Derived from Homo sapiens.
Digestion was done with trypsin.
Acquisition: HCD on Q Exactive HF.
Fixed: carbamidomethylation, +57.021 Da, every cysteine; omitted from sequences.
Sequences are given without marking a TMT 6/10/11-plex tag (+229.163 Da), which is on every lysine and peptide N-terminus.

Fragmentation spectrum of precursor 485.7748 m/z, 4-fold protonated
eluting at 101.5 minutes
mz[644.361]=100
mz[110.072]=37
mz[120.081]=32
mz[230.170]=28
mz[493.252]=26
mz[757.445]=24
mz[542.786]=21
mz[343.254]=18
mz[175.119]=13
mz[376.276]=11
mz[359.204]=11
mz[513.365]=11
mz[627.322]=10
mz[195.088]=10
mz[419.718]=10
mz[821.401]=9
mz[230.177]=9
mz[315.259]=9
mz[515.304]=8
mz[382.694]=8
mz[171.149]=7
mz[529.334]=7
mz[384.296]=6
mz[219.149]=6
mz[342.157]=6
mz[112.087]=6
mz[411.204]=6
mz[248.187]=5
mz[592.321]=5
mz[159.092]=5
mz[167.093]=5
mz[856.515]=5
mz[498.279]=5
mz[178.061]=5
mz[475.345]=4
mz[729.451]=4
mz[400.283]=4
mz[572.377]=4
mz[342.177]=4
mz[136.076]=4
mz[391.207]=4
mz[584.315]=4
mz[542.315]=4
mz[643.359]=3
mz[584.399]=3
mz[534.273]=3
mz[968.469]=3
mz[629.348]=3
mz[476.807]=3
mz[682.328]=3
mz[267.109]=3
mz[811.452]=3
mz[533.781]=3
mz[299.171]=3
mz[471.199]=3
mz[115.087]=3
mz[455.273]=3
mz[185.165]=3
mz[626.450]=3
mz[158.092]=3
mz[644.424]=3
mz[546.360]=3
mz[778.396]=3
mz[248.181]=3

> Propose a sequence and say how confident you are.
LWDLVVFGHERPSR
Probability correct: 99%

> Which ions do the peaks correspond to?
110.072 H immonium | 112.087 R-NH3 immonium | 120.081 F immonium | 158.092 y1-NH3 | 159.092 W immonium | 167.093 internal GH-CO | 175.119 y1 | 195.088 internal GH | 230.170 cleaved tag | 267.109 internal HE | 315.259 a1 | 342.157 internal FGH | 342.177 y3-NH3 | 343.254 b1 | 359.204 y3 | 382.694 y6-NH3++ | 391.207 y6++ | 411.204 y7-NH3++ | 419.718 y7++ | 471.199 internal FGHE | 493.252 y8++ | 498.279 y4-NH3 | 515.304 y4 | 529.334 b2 | 533.781 y9-H2O++ | 534.273 y9-NH3++ | 542.786 y9++ | 592.321 y10++ | 627.322 y5-NH3 | 644.361 b3 | 729.451 a4 | 757.445 b4 | 821.401 y7-NH3 | 856.515 b5 | 968.469 y8-NH3

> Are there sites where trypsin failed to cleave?
None.

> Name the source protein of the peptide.
Chromosome transmission fidelity protein 18 homolog (CHTF18, Q8WVB6), residues 310 to 323.

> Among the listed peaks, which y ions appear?
y1, y3, y4, y6, y7, y8, y9 and y10.